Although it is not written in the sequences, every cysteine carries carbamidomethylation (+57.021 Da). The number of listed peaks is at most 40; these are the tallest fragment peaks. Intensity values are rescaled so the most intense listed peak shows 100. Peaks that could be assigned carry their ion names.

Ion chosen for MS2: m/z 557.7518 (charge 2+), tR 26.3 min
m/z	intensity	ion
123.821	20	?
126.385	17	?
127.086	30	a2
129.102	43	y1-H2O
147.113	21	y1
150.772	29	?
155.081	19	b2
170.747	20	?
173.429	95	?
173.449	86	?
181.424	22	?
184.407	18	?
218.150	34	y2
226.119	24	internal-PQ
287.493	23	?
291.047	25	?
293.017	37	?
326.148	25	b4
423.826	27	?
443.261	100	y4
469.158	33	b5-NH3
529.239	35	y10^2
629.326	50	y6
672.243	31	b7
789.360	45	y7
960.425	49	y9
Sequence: GPGNCGEPQAK
Confidence: 0.99
Alternatives: none
Modifications: only the fixed ones; Molecular formula: C44H71N15O17S; Calculated monoisotopic mass: 1113.4873 Da; Explained intensity: 56%; Bond coverage: 7 of 10; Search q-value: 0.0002; Source protein: RIMS-binding protein 3 (Rimbp3, Q3V0F0); Organism: Mus musculus; Observed mass: 1113.489 Da; Residues the ladder does not order: G3-N4, G6-E7, P8-Q9

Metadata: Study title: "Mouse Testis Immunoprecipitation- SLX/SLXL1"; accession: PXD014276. Biological source: Mus musculus. Immunoprecipitation of SLX/SLXL1 from mouse testis lysate followed by mass spectrometry. Testes from wild type, Slx knockout, Slxl1 knockout and double knockout males were compared to identify interacting proteins. Recorded for this sample: material: testis lysate; treatment: SLX/SLXL1 antibody immunoprecipitation. Enzymatic digestion was performed using trypsin. The fragments were produced by HCD.